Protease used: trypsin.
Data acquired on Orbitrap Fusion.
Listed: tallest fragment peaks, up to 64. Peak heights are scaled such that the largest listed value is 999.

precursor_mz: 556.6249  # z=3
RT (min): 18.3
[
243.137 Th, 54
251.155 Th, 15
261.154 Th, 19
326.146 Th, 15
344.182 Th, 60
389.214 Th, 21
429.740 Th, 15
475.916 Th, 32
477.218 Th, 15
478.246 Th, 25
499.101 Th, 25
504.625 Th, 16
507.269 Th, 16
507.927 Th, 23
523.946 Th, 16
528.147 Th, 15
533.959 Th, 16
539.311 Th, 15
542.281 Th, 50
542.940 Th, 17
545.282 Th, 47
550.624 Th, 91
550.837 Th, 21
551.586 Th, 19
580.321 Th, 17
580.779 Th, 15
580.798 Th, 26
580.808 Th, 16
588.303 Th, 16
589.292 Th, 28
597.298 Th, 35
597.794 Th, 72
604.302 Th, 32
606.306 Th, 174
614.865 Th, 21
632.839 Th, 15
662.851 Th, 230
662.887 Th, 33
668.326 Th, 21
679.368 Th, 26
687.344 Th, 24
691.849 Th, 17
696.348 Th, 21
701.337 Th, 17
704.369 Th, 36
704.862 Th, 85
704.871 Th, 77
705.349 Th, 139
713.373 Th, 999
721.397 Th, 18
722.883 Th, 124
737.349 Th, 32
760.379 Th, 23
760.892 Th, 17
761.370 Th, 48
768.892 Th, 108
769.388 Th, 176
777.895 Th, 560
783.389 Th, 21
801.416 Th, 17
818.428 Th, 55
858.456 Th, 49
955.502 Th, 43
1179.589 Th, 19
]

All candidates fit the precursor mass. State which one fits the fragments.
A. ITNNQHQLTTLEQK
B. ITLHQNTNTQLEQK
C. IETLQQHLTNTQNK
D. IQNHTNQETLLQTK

IETLQQHLTNTQNK, labeled C. How many b and y ions does each candidate match? 2 for A, 2 for B, 15 for C and 2 for D.

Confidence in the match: 0.99
Annotated peaks:
261.154: y2 +NK
389.214: y3 +Q
604.302: y5 +NT
705.349: y6 +T
818.428: y7 +L
955.502: y8 +H
478.246: y8²⁺
542.281: y9²⁺ +Q
606.306: y10²⁺ +Q
662.851: y11²⁺ +L
475.916: y12³⁺ +T
777.895: y13²⁺ +E
243.137: b2 +IE
344.182: b3 +T
713.373: b6 +LQQ
704.369: b12²⁺
687.344: y6-H2O
801.416: y7-NH3
597.298: y10-H2O²⁺
597.794: y10-NH3²⁺
704.862: y12-NH3²⁺
768.892: y13-H2O²⁺
769.388: y13-NH3²⁺
696.348: b6-NH3
580.808: b10-H2O²⁺
550.624: parent-H2O³⁺
507.269: internal-LQQH